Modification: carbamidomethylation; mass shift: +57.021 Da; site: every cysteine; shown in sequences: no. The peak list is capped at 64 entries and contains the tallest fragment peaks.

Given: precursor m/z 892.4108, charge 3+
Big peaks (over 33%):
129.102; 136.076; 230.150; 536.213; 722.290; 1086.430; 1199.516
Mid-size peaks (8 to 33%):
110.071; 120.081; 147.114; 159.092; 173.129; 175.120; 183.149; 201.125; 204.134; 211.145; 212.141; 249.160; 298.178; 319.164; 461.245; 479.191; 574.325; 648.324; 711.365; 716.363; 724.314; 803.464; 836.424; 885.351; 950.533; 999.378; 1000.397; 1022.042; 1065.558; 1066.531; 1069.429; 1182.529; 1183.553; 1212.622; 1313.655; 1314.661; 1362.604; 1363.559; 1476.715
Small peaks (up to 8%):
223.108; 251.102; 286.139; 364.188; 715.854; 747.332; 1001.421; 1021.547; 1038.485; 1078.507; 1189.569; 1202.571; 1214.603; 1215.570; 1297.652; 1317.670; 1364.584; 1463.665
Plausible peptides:
  TKPISYLFDM[+15.9949]TYLSNYWGCDGK [almost certain, 99%]
PTMs: oxidation on M10 | Calculated monoisotopic mass: 2674.2084 Da | Mass error: +0.8 ppm | Matched intensity: 71% | Measured neutral mass: 2674.211 Da | Order not shown by the fragments: T1-K2, P3-L7, M10-T11, S14-N15
Peak assignments:
  147.114 y1
  204.134 y2
  319.164 y3
  479.191 y4
  536.213 y5
  722.290 y6
  885.351 y7
  1086.430 y9
  1199.516 y10
  230.150 b2
  803.464 b7
  950.533 b8
  1065.558 b9
  1313.655 b11
  1476.715 b12
  129.102 y1-H2O
  212.141 b2-H2O
  648.324 b11-H2O(2+)
  173.129 IS-CO internal
  183.149 PI-CO internal
  201.125 IS internal
  211.145 PI internal
  223.108 SY-CO internal
  251.102 SY internal
  298.178 PIS internal
  364.188 ISY internal
  574.325 PISYL internal
  120.081 F immonium
  136.076 Y immonium
  159.092 W immonium
  1314.661 b11+i

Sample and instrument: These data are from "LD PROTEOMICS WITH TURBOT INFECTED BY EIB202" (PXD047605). Taxon: Scophthalmus maximus. Conditions of this sample: material: liver lipid droplets; time: 48 hours post-injection; treatment: PBS injection (control). For digestion, trypsin was used. The measurements used Q Exactive HF as the mass spectrometer and HCD for fragmentation.